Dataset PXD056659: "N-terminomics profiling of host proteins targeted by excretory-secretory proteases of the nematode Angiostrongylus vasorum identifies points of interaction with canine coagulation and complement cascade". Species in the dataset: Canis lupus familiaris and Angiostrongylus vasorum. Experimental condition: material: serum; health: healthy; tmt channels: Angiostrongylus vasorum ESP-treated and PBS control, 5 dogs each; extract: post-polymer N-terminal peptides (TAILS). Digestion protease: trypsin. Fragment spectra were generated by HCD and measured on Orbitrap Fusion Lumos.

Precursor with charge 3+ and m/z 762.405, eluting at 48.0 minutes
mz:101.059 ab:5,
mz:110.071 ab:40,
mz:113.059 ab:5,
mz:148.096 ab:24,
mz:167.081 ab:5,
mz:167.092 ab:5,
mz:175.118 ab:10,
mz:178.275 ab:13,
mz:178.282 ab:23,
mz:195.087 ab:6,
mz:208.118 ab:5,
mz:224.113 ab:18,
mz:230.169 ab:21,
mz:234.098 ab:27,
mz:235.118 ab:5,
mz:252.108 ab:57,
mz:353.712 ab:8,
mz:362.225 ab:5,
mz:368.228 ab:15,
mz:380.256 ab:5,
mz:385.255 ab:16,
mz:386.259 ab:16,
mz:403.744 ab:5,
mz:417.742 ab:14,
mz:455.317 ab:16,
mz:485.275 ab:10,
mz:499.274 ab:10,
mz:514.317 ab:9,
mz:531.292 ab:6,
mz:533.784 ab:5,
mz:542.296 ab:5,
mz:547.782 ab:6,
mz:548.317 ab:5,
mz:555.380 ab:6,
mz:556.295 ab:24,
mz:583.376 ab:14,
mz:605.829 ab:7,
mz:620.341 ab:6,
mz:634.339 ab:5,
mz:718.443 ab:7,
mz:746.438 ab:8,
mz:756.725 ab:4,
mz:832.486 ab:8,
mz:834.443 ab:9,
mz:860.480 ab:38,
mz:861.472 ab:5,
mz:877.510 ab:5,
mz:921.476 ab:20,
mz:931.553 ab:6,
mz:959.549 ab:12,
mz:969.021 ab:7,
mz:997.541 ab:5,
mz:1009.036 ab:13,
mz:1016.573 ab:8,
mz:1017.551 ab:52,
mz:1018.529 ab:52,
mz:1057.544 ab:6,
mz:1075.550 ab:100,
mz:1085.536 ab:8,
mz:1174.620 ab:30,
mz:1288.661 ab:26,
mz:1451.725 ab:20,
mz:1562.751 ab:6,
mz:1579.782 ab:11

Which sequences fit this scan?
1. GGHPK[TMT6plex]QYNVGPSASQYPLR [high]

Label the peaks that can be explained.
175.118 (y1); 385.255 (y3); 548.317 (y4); 834.443 (y7); 921.476 (y8); 1018.529 (y9); 1075.550 (y10); 1174.620 (y11); 1288.661 (y12); 1451.725 (y13); 1579.782 (y14); 969.021 (y15^2); 1017.551 (y16^2); 252.108 (b3); 353.712 (b5^2); 417.742 (b6^2); 997.541 (b7); 499.274 (b7^2); 556.295 (b8^2); 605.829 (b9^2); 634.339 (b10^2); 368.228 (y3-NH3); 531.292 (y4-NH3); 1057.544 (y10-H2O); 1562.751 (y14-NH3); 1009.036 (y16-NH3^2); 234.098 (b3-H2O); 547.782 (b8-NH3^2); 224.113 (a3); 756.725 (parent-NH3^3); 167.092 (int(GH-CO)); 195.087 (int(GH)); 235.118 (int(HP)); 455.317 (int(PK[TMT6plex])); 583.376 (int(PK[TMT6plex]Q)); 746.438 (int(PK[TMT6plex]QY)); 860.480 (int(PK[TMT6plex]QYN)); 959.549 (int(PK[TMT6plex]QYNV)); 110.071 (immonium H); 230.169 (intact tag)

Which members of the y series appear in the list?
y1, y3, y4, y7, y8, y9, y10, y11, y12, y13, y14, y15 and y16.

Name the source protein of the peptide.
Fibronectin (FN1, Q28275, Canis lupus), residues 1000 to 1018 (shared; other genes: 1).